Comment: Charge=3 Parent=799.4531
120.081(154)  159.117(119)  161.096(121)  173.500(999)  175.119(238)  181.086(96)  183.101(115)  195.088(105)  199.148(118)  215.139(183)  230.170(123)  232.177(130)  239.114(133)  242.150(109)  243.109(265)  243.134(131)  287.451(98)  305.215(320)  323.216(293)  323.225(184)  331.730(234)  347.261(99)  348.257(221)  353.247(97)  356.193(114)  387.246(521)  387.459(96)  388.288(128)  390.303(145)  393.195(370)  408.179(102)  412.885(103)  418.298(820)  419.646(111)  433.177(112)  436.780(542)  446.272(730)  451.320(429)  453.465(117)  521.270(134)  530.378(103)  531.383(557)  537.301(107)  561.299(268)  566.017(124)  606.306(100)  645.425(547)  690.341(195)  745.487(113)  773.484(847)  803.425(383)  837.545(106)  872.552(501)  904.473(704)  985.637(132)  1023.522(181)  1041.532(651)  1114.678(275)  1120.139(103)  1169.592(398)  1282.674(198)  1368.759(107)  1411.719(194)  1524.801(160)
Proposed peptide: [TMTpro]-LINQVLELQHTLEDLSAR 99%
Modifications: a TMTpro tag on the N-terminus
Precursor mass error: -0.9 ppm
Explained intensity: 59%
Precursor neutral mass: 2395.337 Da
Order not fixed by the main ion series: L15-A17
Annotated peaks:
m/z 175.119: y1
m/z 446.272: y4
m/z 561.299: y5
m/z 690.341: y6
m/z 803.425: y7
m/z 904.473: y8
m/z 1041.532: y9
m/z 521.270: y9 2+
m/z 1169.592: y10
m/z 1282.674: y11
m/z 1411.719: y12
m/z 1524.801: y13
m/z 418.298: b1
m/z 531.383: b2
m/z 645.425: b3
m/z 773.484: b4
m/z 872.552: b5
m/z 985.637: b6
m/z 1114.678: b7
m/z 1023.522: y9-H2O
m/z 390.303: a1
m/z 745.487: a4
m/z 215.139: TL internal
m/z 239.114: HT internal
m/z 242.150: LQ internal
m/z 243.109: NQ internal
m/z 243.134: LE internal
m/z 356.193: INQ internal
m/z 305.215: whole tag

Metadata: Species sampled: Rattus norvegicus. Sample conditions: material: whole brain. Protease: trypsin. MS/MS on Orbitrap Fusion, fragmentation by HCD.